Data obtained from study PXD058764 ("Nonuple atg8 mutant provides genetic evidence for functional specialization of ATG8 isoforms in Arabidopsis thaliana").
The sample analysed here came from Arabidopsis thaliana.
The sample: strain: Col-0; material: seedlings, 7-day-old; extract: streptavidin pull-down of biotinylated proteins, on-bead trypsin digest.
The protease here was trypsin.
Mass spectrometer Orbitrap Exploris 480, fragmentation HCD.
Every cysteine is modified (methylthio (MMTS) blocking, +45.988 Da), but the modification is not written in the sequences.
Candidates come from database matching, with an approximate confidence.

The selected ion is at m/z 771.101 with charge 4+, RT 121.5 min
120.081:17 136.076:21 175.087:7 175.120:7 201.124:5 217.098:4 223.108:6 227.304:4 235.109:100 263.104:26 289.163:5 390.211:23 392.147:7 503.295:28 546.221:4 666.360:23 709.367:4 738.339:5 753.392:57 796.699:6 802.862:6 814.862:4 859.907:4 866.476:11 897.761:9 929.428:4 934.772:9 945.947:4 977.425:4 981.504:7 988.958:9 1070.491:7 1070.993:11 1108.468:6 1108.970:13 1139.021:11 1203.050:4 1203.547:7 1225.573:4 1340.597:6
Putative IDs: {"DFETAIQHYSTAIEIDDEDISYLTNR with a sodium ion in place of a proton (+21.982 Da) (unlocalised)": "90%"}
Measured neutral mass: 3080.375 Da
Matched peaks: 120.081 -> immonium F, 136.076 -> immonium Y, 175.120 -> y1, 201.124 -> internal-IS, 235.109 -> a2, 263.104 -> b2, 289.163 -> y2, 390.211 -> y3, 392.147 -> b3, 503.295 -> y4, 546.221 -> b5-H2O, 666.360 -> y5, 753.392 -> y6, 802.862 -> y13^2+, 814.862 -> b14^2+, 866.476 -> y7, 977.425 -> b17-H2O^2+, 981.504 -> y8, 988.958 -> y17^2+, 1070.491 -> y18^2+, 1070.993 -> y18^2+ 13C, 1108.468 -> b19^2+, 1108.970 -> b19^2+ 13C, 1139.021 -> y19^2+, 1203.050 -> y20^2+, 1203.547 -> y20^2+ 13C, 1225.573 -> y10, 1340.597 -> y11